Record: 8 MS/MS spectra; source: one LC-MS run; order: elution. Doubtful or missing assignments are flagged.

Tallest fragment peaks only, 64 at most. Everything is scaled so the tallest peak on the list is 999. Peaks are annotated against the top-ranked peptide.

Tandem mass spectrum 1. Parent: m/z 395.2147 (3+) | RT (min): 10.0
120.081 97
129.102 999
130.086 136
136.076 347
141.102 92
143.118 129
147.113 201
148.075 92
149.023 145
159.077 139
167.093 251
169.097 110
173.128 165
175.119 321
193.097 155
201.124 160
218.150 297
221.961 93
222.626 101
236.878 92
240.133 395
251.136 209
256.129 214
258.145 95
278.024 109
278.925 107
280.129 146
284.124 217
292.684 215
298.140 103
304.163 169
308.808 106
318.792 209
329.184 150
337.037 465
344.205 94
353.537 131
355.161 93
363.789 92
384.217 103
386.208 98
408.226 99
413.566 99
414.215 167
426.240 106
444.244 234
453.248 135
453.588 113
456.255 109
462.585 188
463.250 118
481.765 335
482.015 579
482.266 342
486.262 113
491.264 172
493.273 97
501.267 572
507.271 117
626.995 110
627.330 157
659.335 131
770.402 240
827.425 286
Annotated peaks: 147.113 -> y1; 218.150 -> y2; 501.267 -> y4; 251.136 -> y4^2; 659.335 -> y6; 827.425 -> y8; 414.215 -> y8^2; 129.102 -> y1-H2O; 130.086 -> y1-NH3; 201.124 -> a2
Call: VEKPASAPE[Carbamidomethyl]AK (low, 60%); alternatively [Carbamidomethyl]-VEKPASAPEAK (very low, 5%); alternatively anything else (very low, 35%)
Same sequence; the site is what is uncertain.

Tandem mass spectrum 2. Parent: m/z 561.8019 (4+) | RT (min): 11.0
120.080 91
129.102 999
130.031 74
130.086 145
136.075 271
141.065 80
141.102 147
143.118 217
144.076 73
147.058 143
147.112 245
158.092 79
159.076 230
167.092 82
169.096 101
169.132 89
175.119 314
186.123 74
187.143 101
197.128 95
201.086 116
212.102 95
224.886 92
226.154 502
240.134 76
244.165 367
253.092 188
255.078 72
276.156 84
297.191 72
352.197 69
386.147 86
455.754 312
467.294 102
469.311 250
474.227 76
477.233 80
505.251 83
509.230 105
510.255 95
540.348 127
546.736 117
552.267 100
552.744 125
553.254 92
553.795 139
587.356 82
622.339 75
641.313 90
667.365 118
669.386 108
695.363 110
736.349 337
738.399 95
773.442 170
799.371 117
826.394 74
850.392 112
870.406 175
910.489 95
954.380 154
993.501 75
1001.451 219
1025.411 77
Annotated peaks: 147.112 -> y1; 244.165 -> y2; 469.311 -> y4; 540.348 -> y5; 669.386 -> y6; 641.313 -> y11^2; 467.294 -> b5; 667.365 -> b7; 738.399 -> b8; 695.363 -> b14^2; 129.102 -> y1-H2O; 130.086 -> y1-NH3; 226.154 -> y2-H2O; 622.339 -> b13-NH3^2
Call: KAAPVAEAPKPAEEE[Carbamidomethyl]EAPKPK (very low, 20%); alternatively KAAPVAEAPKPAE[Carbamidomethyl]EEEAPKPK (very low, 10%); alternatively KAAPVAEAPKPAEE[Carbamidomethyl]EEAPKPK (very low, 10%); alternatively anything else (low, 60%)
Same sequence; the site is what is uncertain.

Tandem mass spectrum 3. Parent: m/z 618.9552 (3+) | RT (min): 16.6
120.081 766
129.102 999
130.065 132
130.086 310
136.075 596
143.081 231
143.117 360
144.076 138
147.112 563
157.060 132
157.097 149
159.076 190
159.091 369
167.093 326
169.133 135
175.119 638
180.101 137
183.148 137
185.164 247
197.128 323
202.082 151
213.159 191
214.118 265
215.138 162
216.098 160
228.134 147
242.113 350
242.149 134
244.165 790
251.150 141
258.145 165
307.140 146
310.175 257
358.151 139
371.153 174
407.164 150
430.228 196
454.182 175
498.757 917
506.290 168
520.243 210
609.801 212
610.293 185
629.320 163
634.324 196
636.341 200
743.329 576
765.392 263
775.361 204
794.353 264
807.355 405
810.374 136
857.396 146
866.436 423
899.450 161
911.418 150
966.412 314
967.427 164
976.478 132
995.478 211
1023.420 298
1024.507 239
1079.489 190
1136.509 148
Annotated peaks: 175.119 -> y1; 634.324 -> y5; 794.353 -> y6; 966.412 -> y7; 1023.420 -> y8; 1136.509 -> y9; 743.329 -> y12^2; 807.355 -> y14^2; 143.081 -> b2; 242.149 -> b3; 520.243 -> y4-NH3; 228.134 -> int. AVG; 120.081 -> Imm-F
Call: AAVGAPDHLGD[Carbamidomethyl]C[Carbamidomethyl]PFSQR (low, 55%); alternatively AAVGAPDH[Carbamidomethyl]LGDC[Carbamidomethyl]PFSQR (very low, 15%); alternatively AAVGAPD[Carbamidomethyl]HLGDC[Carbamidomethyl]PFSQR (very low, 5%); alternatively anything else (very low, 25%)
Same sequence; the site is what is uncertain.

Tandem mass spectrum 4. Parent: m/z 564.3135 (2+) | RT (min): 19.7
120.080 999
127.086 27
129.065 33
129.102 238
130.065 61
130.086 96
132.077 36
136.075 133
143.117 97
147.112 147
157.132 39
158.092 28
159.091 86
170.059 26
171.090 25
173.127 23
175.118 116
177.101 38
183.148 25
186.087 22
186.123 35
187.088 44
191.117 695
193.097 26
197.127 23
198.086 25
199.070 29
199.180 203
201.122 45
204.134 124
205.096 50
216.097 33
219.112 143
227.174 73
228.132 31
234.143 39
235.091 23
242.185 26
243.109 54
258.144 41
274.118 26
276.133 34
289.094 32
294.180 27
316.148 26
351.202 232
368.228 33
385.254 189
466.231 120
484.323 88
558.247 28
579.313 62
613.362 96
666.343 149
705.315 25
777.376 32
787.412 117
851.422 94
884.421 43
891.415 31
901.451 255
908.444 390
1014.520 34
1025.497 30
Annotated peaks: 175.118 -> y1; 385.254 -> y3; 484.323 -> y4; 613.362 -> y5; 787.412 -> y6; 901.451 -> y7; 1014.520 -> y8; 227.174 -> b2; 158.092 -> y1-NH3; 368.228 -> y3-NH3; 884.421 -> y7-NH3; 199.180 -> a2
Call: LLNC[Propionamide]EVPLR (fairly high, 90%)

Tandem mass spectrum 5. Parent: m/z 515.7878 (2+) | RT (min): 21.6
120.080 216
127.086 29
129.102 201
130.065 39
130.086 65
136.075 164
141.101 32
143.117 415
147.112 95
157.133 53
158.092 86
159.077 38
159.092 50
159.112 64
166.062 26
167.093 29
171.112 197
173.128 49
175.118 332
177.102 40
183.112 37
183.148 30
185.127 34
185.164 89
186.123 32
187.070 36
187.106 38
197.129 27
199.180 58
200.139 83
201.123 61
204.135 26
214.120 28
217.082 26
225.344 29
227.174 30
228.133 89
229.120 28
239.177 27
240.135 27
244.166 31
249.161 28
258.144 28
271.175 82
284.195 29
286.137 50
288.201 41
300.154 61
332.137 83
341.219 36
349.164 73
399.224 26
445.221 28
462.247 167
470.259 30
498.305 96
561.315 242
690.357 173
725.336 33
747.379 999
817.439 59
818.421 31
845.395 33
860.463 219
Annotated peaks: 175.118 -> y1; 349.164 -> y2; 462.247 -> y3; 561.315 -> y4; 690.357 -> y5; 747.379 -> y6; 860.463 -> y7; 171.112 -> b2; 284.195 -> b3; 341.219 -> b4; 470.259 -> b5; 158.092 -> y1-NH3; 332.137 -> y2-NH3; 445.221 -> y3-NH3; 143.117 -> a2; 159.077 -> int. GE-CO; 187.070 -> int. GE; 199.180 -> int. LI-CO; 227.174 -> int. LI; 286.137 -> int. GEV; 300.154 -> int. IGE; 399.224 -> int. IGEV
Call: GLIGEVIC[Propionamide]R (fairly high, 90%)
Protein's organism: Arabidopsis thaliana

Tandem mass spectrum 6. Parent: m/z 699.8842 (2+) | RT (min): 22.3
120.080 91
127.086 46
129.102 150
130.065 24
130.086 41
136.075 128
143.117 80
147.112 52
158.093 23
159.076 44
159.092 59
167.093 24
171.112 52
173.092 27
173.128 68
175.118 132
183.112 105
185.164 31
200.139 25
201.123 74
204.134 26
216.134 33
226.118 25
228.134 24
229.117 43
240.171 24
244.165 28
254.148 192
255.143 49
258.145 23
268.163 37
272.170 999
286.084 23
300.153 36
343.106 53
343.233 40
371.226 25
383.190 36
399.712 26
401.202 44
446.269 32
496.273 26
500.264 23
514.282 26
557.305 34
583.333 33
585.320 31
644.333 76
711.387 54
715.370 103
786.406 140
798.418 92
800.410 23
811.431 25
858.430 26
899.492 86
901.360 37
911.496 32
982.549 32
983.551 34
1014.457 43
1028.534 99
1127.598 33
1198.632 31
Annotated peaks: 175.118 -> y1; 272.170 -> y2; 557.305 -> y5; 644.333 -> y6; 715.370 -> y7; 786.406 -> y8; 1028.534 -> y10; 1198.632 -> y12; 201.123 -> b2; 371.226 -> b4; 500.264 -> b5; 1127.598 -> b12; 158.093 -> y1-NH3; 255.143 -> y2-NH3; 183.112 -> b2-H2O; 254.148 -> b3-H2O; 173.128 -> a2; 244.165 -> a3; 343.233 -> a4; 143.117 -> int. AV-CO; 159.076 -> int. AS; 171.112 -> int. AV; 173.092 -> int. TA; 229.117 -> int. VE; 258.145 -> int. SGI; 300.153 -> int. AVE; 383.190 -> int. GIDP; 401.202 -> int. TAVE
Call: VTAVELAASGIDPR (high, 99%)

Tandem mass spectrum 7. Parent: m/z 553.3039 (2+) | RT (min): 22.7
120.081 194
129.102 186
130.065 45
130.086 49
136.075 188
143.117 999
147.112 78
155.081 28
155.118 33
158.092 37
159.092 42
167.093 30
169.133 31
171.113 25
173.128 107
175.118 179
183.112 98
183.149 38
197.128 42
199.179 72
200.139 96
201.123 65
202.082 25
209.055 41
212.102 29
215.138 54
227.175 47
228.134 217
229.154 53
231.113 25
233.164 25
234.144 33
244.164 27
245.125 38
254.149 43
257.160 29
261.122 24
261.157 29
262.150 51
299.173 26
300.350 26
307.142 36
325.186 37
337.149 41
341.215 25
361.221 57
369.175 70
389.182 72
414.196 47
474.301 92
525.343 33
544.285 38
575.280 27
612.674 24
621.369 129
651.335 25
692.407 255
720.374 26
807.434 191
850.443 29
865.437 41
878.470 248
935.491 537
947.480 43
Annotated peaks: 175.118 -> y1; 262.150 -> y2; 361.221 -> y3; 474.301 -> y4; 621.369 -> y5; 692.407 -> y6; 807.434 -> y7; 878.470 -> y8; 935.491 -> y9; 171.113 -> b1; 228.134 -> b2; 299.173 -> b3; 414.196 -> b4; 158.092 -> y1-NH3; 245.125 -> y2-NH3; 143.117 -> a1; 200.139 -> a2; 233.164 -> int. FL-CO; 261.157 -> int. FL; 120.081 -> Imm-F
Call: [Carbamidomethyl]-LGADAFLVSR (fairly high, 85%); alternatively anything else (very low, 15%)

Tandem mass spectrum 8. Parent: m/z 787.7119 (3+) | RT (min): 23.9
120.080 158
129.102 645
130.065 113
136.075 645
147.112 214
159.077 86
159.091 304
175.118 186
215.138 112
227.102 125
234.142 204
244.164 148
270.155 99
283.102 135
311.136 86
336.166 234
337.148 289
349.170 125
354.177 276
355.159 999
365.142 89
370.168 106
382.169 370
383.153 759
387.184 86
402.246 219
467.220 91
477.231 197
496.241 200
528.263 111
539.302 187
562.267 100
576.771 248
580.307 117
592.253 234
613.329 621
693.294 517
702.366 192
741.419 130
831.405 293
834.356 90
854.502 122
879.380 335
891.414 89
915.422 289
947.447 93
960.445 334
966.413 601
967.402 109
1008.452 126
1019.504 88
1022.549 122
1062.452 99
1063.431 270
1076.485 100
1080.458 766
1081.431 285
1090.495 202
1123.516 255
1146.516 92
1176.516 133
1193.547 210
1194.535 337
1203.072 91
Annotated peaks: 175.118 -> y1; 402.246 -> y4; 539.302 -> y5; 270.155 -> y5^2; 702.366 -> y6; 831.405 -> y7; 960.445 -> y8; 1123.516 -> y9; 562.267 -> y9^2; 1194.535 -> y10; 834.356 -> y15^2; 947.447 -> y17^2; 467.220 -> b4; 580.307 -> b5; 1008.452 -> b18^2; 1019.504 -> b10-H2O; 215.138 -> a2; 136.075 -> Imm-Y
Call: ELSHLLADASEAYEEYHGAVR as its M+1 isotope (high, 99%)

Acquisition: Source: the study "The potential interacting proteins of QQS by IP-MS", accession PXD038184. Sampled organism(s): Arabidopsis thaliana. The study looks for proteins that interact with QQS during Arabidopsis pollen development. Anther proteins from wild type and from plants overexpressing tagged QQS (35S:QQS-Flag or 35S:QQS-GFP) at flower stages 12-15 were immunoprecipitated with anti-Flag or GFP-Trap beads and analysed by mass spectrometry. Experimental condition: material: anthers; time: flower stage 12-15; extract: immunoprecipitate. Digested with trypsin. Note that the data were acquired on LTQ with HCD fragmentation.